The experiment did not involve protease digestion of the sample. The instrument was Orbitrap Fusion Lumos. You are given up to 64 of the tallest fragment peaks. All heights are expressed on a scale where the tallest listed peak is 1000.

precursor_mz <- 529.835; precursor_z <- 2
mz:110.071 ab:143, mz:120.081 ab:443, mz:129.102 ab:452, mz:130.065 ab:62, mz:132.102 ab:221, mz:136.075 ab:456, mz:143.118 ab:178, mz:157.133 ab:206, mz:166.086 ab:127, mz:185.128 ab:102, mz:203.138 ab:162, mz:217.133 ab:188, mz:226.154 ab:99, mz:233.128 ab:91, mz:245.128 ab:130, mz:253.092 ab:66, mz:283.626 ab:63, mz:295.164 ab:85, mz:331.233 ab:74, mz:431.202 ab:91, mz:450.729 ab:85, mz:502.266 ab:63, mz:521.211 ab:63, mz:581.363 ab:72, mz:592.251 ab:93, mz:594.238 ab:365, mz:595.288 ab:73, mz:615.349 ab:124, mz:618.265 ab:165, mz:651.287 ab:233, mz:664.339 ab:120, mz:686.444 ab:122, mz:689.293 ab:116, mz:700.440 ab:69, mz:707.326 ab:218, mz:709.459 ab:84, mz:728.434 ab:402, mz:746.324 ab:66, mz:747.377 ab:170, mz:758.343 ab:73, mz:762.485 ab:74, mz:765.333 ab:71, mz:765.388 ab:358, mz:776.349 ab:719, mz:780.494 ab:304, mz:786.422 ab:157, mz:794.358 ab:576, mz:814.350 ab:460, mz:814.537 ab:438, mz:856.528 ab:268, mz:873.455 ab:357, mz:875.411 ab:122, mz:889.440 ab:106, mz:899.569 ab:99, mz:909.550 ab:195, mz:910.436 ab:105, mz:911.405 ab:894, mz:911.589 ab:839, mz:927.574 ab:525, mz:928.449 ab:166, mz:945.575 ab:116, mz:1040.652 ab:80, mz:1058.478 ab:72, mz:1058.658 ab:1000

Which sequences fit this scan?
1. FPKELLKAL (99%)

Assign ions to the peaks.
1058.658	precursor
911.589	y8
927.574	b8
120.081	imm(F)
814.537	y7
728.434	b6
856.528	b7
132.102	y1
909.550	b8-H2O
217.133	a2
203.138	y2
245.128	b2
615.349	b5
686.444	y6
185.128	y2-H2O
899.569	a8
709.459	PKELLK internal
331.233	y3
581.363	PKELL internal
700.440	a6
502.266	b4